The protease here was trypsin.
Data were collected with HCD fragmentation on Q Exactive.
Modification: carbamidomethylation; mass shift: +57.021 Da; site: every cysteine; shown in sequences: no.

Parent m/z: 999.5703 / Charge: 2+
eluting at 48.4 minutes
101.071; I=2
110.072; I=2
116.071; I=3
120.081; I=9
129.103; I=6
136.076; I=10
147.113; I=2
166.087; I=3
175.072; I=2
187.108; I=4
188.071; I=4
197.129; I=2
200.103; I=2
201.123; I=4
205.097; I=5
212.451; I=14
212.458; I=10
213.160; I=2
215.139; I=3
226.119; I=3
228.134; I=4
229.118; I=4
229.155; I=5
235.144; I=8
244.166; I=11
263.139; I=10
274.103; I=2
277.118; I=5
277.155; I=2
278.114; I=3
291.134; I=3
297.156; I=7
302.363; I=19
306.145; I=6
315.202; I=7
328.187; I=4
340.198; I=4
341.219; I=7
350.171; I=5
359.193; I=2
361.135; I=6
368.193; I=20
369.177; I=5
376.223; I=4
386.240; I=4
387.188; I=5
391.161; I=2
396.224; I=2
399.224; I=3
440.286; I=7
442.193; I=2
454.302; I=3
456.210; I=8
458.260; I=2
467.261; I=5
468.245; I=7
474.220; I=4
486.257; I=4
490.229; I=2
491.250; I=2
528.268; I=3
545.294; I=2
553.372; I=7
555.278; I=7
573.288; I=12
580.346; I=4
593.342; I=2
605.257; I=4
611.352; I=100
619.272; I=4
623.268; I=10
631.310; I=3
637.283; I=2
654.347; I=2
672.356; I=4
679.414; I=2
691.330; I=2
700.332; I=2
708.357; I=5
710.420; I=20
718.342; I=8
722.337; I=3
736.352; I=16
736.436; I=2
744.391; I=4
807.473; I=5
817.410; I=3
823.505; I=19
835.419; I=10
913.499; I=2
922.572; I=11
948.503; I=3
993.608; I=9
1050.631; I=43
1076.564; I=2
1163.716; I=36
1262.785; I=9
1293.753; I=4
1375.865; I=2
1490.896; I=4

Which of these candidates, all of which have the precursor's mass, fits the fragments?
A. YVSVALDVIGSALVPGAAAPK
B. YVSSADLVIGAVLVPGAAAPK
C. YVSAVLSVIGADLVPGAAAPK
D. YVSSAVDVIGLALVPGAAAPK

The answer is B, YVSSADLVIGAVLVPGAAAPK. Ion matches (b and y): 9 for A, 21 for B, 9 for C and 11 for D.

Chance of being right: 99%
What each peak is:
y1	147.113
y2	244.166
y3	315.202
y4	386.240
y7	611.352
y8	710.420
y9	823.505
y10	922.572
y11	993.608
y12	1050.631
y13	1163.716
y14	1262.785
y15	1375.865
y16	1490.896
b2	263.139
b3	350.171
b6	623.268
b7	736.352
b8	835.419
b9	948.503
b11	1076.564
y1-H2O	129.103
b5-H2O	490.229
b6-H2O	605.257
b7-H2O	718.342
b8-H2O	817.410
a2	235.144
a7	708.357
internal SS	175.072
internal VS	187.108
internal VP	197.129
internal GAA	200.103
internal DL-CO	201.123
internal LV	213.160
internal PGA	226.119
internal GAV	228.134
internal DL	229.118
internal SAD	274.103
internal PGAA	297.156
internal DLV	328.187
internal VIGA	341.219
internal SSAD	361.135
internal PGAAA	368.193
internal SADL	387.188
internal ADLV	399.224
imm Y	136.076